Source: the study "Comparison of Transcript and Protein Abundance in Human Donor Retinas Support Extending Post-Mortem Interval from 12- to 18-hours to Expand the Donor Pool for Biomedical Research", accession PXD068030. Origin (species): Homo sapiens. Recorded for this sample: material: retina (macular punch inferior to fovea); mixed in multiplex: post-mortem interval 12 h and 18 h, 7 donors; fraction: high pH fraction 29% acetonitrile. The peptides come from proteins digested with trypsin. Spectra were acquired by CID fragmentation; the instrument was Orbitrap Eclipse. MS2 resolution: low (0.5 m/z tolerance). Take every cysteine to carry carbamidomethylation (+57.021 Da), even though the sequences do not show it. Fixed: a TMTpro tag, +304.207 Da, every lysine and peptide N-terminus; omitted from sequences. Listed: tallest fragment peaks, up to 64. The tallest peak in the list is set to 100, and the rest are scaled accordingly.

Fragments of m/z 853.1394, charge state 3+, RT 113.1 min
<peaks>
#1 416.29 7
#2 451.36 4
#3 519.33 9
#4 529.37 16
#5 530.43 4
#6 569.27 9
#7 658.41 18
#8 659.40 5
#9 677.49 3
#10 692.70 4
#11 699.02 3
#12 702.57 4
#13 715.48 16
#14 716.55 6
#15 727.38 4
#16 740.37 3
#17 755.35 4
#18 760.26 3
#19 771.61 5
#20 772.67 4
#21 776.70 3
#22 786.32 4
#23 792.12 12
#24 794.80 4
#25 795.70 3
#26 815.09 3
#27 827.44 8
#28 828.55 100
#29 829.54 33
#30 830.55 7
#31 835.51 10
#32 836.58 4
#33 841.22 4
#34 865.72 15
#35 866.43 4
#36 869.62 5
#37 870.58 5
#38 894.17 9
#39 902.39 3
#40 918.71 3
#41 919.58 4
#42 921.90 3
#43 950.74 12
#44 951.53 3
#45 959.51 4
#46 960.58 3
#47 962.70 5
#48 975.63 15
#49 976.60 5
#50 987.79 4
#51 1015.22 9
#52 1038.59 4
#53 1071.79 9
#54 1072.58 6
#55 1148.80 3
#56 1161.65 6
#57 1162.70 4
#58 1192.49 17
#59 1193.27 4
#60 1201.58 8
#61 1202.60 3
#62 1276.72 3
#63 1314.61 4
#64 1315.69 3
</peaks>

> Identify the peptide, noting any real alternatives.
DVPVIPLDQDWFGLELQLR (99%)

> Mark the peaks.
y3 (416.29) | b2 (519.33) | y4 (529.37) | y4 isotope (530.43) | y5 (658.41) | y5 isotope (659.40) | b10++ (699.02) | b4 (715.48) | b4 isotope (716.55) | y6 (771.61) | b11++ (792.12) | y7 or b5 (828.55) | y14++ or b12++ (865.72) | b13++ (894.17) | b14++ (950.74) | y8 (975.63) | y8 isotope (976.60) | b15++ (1015.22) | b7 (1038.59) | b16++ (1071.79) | y9 (1161.65) | y9 isotope (1162.70) | b18++ (1192.49) | y10 (1276.72)

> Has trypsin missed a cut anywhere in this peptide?
Zero.

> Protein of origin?
Plexin-A2 (PLXNA2, O75051), residues 620 to 638.

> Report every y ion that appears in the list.
y3, y4, y5, y6, y8, y9 and y10.

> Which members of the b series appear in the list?
b2, b4, b7, b10, b11, b13, b14, b15, b16 and b18.